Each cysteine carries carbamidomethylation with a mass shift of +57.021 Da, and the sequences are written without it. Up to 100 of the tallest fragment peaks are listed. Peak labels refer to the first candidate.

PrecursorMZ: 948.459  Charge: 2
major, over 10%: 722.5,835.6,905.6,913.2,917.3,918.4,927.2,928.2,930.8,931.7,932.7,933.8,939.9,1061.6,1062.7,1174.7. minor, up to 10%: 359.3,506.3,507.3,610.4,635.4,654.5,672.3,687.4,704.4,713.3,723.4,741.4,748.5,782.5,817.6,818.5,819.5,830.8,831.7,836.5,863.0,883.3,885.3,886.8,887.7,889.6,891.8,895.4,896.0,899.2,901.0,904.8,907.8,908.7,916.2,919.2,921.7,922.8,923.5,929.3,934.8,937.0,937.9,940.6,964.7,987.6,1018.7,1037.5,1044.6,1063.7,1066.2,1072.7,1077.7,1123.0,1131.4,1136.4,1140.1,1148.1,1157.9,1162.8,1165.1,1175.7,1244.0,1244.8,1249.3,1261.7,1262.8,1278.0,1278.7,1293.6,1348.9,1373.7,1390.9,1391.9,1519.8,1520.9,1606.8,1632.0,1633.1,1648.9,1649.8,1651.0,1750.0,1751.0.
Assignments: b10 1174.7 | b9 1061.6 | y6 722.5 | p-18^2+ 939.9 | y7 835.6 | b9 iso1 1062.7 | b14 1648.9 | y4 506.3 | b14 iso1 1649.8 | b12 1390.9 | b10 iso1 1175.7 | b13 1519.8 | b7 819.5 | b12 iso1 1391.9 | b9-17 1044.6 | b11 1261.7 | y5 635.4 | b13 iso1 1520.9 | y8 964.7 | b6 748.5 | b15 1750.0 | y7 iso1 836.5 | b11-17 1244.8 | b15 iso1 1751.0 | y6 iso1 723.4 | y13^2+ 782.5 | y4 iso1 507.3 | y6-18 704.4 | y9 1077.7 | b11 iso1 1262.8
Peptide: (carb)-AFAMQRALELSEEETK, 85% / none of these, 15%
Modified residues: carbamylation on the N-terminus
Calculated monoisotopic mass: 1894.9095 Da
Share of listed intensity explained: 31%
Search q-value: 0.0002

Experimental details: Sample species: Bacillus subtilis subsp. subtilis str. 168. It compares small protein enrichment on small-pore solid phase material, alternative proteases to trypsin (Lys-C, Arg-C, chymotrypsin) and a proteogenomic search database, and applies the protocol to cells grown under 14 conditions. Experimental condition: strain: 168 trp+; material: cells; extract: Lys-C digest; method: LTQ Orbitrap Elite, CID. Proteolysis was carried out with trypsin. The technique used to fragment the peptides was CID. Fragment m/z values are accurate only to about 0.5.